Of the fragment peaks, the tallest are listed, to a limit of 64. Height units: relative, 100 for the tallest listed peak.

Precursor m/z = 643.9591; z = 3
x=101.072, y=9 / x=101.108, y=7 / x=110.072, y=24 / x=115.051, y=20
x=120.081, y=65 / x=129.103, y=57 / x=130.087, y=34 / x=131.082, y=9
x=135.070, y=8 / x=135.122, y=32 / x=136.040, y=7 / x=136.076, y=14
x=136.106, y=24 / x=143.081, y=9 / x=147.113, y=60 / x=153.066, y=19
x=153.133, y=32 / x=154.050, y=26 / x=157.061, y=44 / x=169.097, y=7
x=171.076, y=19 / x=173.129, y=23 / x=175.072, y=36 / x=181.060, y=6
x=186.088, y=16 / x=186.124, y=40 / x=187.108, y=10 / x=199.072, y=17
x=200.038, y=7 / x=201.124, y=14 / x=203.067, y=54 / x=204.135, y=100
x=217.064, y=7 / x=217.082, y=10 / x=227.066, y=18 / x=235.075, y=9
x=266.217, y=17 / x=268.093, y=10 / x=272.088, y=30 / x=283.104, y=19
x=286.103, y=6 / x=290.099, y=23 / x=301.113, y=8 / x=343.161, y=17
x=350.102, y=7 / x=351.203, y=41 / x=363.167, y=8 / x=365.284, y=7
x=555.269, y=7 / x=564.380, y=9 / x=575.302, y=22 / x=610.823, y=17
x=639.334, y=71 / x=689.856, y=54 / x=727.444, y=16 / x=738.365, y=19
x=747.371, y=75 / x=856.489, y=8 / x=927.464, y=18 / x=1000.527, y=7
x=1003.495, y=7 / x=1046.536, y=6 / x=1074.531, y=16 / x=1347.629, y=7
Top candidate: SDSM[Oxidation]DTGAGSIREAGGAFGK (confidence 0.99)
PTMs: oxidation on M4
Chemical formula: C77H124N24O32S
Calculated monoisotopic mass: 1928.8534 Da
Precursor error: +1.1 ppm
Share of listed intensity explained: 65%
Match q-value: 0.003
Protein match: ATPase inhibitor, mitochondrial (Atp5if1, O35143)
Residues: 30-49
Order not fixed by the main ion series: S1-D2, G9-A17
Annotation:
x=101.072, y=9, ann=none / x=101.108, y=7, ann=imm K / x=110.072, y=24, ann=none / x=115.051, y=20, ann=internal-GG
x=120.081, y=65, ann=imm F / x=129.103, y=57, ann=y1-H2O / x=130.087, y=34, ann=y1-NH3 / x=131.082, y=9, ann=none
x=135.070, y=8, ann=none / x=135.122, y=32, ann=none / x=136.040, y=7, ann=none / x=136.076, y=14, ann=none
x=136.106, y=24, ann=none / x=143.081, y=9, ann=none / x=147.113, y=60, ann=y1 / x=153.066, y=19, ann=none
x=153.133, y=32, ann=none / x=154.050, y=26, ann=none / x=157.061, y=44, ann=none / x=169.097, y=7, ann=none
x=171.076, y=19, ann=none / x=173.129, y=23, ann=internal-SI-CO / x=175.072, y=36, ann=a2 / x=181.060, y=6, ann=none
x=186.088, y=16, ann=internal-GAG / x=186.124, y=40, ann=y2-H2O / x=187.108, y=10, ann=y2-NH3 / x=199.072, y=17, ann=internal-DT-H2O
x=200.038, y=7, ann=none / x=201.124, y=14, ann=internal-SI / x=203.067, y=54, ann=b2 / x=204.135, y=100, ann=y2
x=217.064, y=7, ann=internal-SM[Oxidation]-H2O / x=217.082, y=10, ann=internal-DT / x=227.066, y=18, ann=none / x=235.075, y=9, ann=internal-SM[Oxidation]
x=266.217, y=17, ann=none / x=268.093, y=10, ann=none / x=272.088, y=30, ann=b3-H2O / x=283.104, y=19, ann=none
x=286.103, y=6, ann=none / x=290.099, y=23, ann=b3 / x=301.113, y=8, ann=none / x=343.161, y=17, ann=none
x=350.102, y=7, ann=internal-DSM[Oxidation] / x=351.203, y=41, ann=y3 / x=363.167, y=8, ann=none / x=365.284, y=7, ann=none
x=555.269, y=7, ann=none / x=564.380, y=9, ann=none / x=575.302, y=22, ann=y12^2+ / x=610.823, y=17, ann=y13^2+
x=639.334, y=71, ann=y14^2+ / x=689.856, y=54, ann=y15^2+ / x=727.444, y=16, ann=none / x=738.365, y=19, ann=y16-H2O^2+
x=747.371, y=75, ann=y16^2+ / x=856.489, y=8, ann=none / x=927.464, y=18, ann=none / x=1000.527, y=7, ann=none
x=1003.495, y=7, ann=none / x=1046.536, y=6, ann=none / x=1074.531, y=16, ann=none / x=1347.629, y=7, ann=none

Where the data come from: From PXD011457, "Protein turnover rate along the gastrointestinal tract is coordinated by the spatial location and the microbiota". The sample material stems from Mus musculus. Conditions of this sample: treatment: germ-free. The digestion used trypsin. Fragmentation: HCD.